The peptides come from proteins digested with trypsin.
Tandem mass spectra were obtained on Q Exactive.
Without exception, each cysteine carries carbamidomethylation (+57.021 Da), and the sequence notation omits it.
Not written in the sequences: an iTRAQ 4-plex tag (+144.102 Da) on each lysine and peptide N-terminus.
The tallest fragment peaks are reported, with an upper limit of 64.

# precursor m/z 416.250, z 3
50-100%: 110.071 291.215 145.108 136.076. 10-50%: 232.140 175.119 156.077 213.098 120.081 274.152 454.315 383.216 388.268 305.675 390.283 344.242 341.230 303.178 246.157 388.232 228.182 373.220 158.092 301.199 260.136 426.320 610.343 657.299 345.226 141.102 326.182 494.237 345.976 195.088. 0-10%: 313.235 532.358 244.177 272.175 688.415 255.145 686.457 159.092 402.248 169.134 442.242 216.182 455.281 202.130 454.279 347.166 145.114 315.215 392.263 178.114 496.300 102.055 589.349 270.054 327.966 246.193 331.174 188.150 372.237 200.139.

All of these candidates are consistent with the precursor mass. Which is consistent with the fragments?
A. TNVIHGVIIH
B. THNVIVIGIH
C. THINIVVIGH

C, which is THINIVVIGH.

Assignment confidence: very high, 99%
Peak assignments:
156.077  y1
213.098  y2
326.182  y3
246.157  b1
383.216  b2
496.300  b3
610.343  b4
305.675  b4(2+)
195.088  y2-H2O
110.071  Imm-H
145.108  tag ion